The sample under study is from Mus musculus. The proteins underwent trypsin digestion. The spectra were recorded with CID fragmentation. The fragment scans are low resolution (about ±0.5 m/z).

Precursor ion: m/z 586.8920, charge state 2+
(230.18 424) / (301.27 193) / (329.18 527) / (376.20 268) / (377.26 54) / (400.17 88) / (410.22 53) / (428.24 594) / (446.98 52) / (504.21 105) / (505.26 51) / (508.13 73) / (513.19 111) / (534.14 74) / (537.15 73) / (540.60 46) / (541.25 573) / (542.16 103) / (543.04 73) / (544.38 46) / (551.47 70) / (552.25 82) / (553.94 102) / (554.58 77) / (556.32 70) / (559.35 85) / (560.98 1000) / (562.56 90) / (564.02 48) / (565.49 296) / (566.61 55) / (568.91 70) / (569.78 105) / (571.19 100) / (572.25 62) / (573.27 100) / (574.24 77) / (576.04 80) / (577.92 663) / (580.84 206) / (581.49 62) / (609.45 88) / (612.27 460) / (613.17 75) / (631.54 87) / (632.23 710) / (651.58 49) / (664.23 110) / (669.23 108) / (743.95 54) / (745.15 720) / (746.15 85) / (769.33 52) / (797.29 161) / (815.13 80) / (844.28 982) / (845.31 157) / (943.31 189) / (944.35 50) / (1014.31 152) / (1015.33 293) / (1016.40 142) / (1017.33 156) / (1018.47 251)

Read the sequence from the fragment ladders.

At charge 2+, a precursor m/z of 586.8920 gives a neutral mass of 1171.769 Da.

y series, reading in from the C-terminus, initial value water plus a proton (19.018):
y1 376.20: +357.18 = K(+229.16)
y2 504.21: +128.01 = Q
y3 560.98: +56.77 = G
y4 632.23: +71.25 = A
y5 745.15: +112.92 = L/I
y6 844.28: +99.13 = V
From the last y ion up to MH+: 328.50 = V with the terminal +229.16

b series, N-terminal residue first, counted from a proton (1.007):
b1 329.18: +328.17 = V with the terminal +229.16
b2 428.24: +99.06 = V
b3 541.25: +113.01 = L/I
b4 612.27: +71.02 = A
b5 669.23: +56.96 = G
b6 797.29: +128.06 = Q
Final b -> MH+ less water: 357.48 = K(+229.16)

The peptide (+229.16)-VVIAGQK(+229.16) is the match, with a theoretical mass of 1171.769 Da. The masses do not tell L from I, so that choice is not read from the ladders.

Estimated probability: 0.99
Assigned peaks:
m/z 301.27: a1
m/z 329.18: b1
m/z 376.20: y1
m/z 377.26: y1 iso1
m/z 400.17: a2
m/z 410.22: b2-H2O
m/z 428.24: b2
m/z 504.21: y2
m/z 513.19: a3
m/z 541.25: b3
m/z 542.16: b3 iso1
m/z 560.98: y3
m/z 577.92: prec-H2O 2+
m/z 612.27: b4
m/z 613.17: b4 iso1
m/z 632.23: y4
m/z 669.23: b5
m/z 745.15: y5
m/z 746.15: y5 iso1
m/z 769.33: a6
m/z 797.29: b6
m/z 844.28: y6
m/z 845.31: y6 iso1